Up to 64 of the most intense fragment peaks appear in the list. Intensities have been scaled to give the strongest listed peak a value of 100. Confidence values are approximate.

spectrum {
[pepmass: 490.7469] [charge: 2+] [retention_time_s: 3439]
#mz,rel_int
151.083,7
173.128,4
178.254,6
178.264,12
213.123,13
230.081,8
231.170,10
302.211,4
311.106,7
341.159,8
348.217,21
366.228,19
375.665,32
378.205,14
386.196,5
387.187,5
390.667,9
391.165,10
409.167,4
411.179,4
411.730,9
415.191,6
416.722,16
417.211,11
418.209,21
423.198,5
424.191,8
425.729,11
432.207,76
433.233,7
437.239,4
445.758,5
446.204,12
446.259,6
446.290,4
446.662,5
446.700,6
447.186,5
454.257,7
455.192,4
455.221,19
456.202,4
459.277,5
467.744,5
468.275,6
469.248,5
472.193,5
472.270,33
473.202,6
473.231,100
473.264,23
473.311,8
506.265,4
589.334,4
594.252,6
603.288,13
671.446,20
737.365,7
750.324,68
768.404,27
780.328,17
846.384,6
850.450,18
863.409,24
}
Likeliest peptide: QQFAQM(ox)LV
Probability: 99%
Intensity explained: 16%
Bond coverage: 4 of 7
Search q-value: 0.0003
From protein: Clathrin heavy chain 1 (CLTC, Q00610)
Residues: 530-537
Taxon: Homo sapiens
Fragment matches: 231.170 y2+, 378.205 y3+, 506.265 y4+, 603.288 b5+, 750.324 b6+, 863.409 b7+, 846.384 b7-NH3+

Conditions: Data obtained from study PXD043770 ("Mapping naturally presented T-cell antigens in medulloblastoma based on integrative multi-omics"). The sample was taken from Homo sapiens. Experimental condition: material: brain tumor tissue; clinical group: medulloblastoma; extract: HLA class I immunoprecipitation (W6/32). Peptides analyzed as is, no protease digest. Measured on Orbitrap Fusion Lumos (CID).